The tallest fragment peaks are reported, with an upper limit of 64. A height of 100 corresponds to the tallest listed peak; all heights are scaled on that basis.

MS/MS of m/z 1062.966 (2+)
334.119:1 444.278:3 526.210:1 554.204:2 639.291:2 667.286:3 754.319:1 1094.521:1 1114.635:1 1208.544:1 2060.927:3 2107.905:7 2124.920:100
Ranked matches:
- WM(+15.99)GYISYDGSNNYNPSLK	0.75
- W(+15.99)MGYISYDGSNNYNPSLK	0.10
The doubt is over which residue is modified.
Precursor neutral mass: 2123.917 Da
Peak assignments, assuming the first:
  334.119 b2
  444.278 y4
  526.210 a4
  554.204 b4
  639.291 a5
  667.286 b5
  754.319 b6
  1208.544 y11
  2124.920 precursor

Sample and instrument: Sample: Rattus norvegicus. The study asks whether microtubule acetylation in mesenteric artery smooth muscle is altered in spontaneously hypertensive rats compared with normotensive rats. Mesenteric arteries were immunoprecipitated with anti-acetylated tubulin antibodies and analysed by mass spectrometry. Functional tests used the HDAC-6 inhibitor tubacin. Recorded for this sample: material: mesenteric artery; extract: anti-acetylated tubulin immunoprecipitation, trypsin and Glu-C digest. Proteins were proteolysed with trypsin. The instrument was timsTOF Pro. Fragments with a clear isotope pattern were recalculated as singly charged ions.